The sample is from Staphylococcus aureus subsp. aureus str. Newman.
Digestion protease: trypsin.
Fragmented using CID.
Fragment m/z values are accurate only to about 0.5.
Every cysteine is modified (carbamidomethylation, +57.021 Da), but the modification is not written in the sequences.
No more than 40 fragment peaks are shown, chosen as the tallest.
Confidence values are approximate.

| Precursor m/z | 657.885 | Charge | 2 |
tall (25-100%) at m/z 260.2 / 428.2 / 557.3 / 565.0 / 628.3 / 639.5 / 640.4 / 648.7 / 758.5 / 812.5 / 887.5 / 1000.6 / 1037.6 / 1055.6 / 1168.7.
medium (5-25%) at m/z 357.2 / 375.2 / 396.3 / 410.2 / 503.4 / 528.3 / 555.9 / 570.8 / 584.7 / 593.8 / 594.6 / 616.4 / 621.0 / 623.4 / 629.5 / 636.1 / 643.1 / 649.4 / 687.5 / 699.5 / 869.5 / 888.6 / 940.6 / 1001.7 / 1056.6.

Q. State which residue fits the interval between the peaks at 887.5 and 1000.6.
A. The two peaks differ by 113.1; this matches leucine or isoleucine (L/I), residue mass 113.1.

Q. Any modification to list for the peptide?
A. No.

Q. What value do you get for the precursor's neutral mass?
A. It comes to 1313.755 Da, via (m/z − 1.00728) × 2.

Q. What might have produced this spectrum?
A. GEKLEAAIKDLK
Match probability: 99%

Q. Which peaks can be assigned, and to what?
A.
y2: 260.2
y3: 375.2
y4: 503.4
y5: 616.4
y6: 687.5
y7: 758.5
y8: 887.5
y9: 1000.6
y10^2: 565.0
b4: 428.2
b5: 557.3
b6: 628.3
b7: 699.5
b8: 812.5
b9: 940.6
b10: 1055.6
b10^2: 528.3
b11: 1168.7
y3-18: 357.2
y8-18: 869.5
y10-18^2: 555.9
b4-18: 410.2
b10-18: 1037.6
p-18^2: 648.7
b6 iso1: 629.5
y8 iso1: 888.6
y9 iso1: 1001.7
b10 iso1: 1056.6